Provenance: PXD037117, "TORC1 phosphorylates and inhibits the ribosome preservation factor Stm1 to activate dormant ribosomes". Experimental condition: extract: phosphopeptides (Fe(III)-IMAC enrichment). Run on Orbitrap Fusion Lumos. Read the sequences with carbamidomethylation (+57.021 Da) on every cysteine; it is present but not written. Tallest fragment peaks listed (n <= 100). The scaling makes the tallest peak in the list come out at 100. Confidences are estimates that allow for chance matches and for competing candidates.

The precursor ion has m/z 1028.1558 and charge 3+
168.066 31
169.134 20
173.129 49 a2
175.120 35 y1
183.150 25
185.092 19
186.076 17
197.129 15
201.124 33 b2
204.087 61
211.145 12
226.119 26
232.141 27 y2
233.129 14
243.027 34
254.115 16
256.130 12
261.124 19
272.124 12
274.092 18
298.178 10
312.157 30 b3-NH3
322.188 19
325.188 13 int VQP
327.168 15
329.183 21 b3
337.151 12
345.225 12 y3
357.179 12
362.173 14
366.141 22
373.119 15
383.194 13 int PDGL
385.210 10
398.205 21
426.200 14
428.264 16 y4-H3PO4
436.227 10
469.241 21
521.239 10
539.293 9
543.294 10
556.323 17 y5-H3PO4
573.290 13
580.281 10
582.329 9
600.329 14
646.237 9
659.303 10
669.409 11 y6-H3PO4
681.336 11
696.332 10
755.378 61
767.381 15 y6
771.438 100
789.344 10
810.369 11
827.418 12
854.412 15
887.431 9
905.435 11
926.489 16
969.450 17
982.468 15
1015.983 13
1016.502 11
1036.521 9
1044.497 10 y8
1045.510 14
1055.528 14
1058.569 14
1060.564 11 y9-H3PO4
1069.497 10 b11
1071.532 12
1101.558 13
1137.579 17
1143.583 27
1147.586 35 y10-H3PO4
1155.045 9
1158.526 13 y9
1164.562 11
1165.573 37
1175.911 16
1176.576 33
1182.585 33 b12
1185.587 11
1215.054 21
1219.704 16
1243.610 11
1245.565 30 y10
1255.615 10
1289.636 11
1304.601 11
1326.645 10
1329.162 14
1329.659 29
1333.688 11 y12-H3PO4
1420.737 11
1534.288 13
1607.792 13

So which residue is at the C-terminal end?
That is arginine (R).

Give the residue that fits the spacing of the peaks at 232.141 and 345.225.
Gap 113.084: leucine or isoleucine (L/I), residue mass 113.084.

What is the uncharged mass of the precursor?
By the relation M = (m/z − 1.00728) × 3, M is 3081.446 Da.

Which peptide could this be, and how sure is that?
TVQPVAM[+15.9949]GPDGLPVDASSVSNNYIQT[+79.9663]LGR
How sure: secure, 99%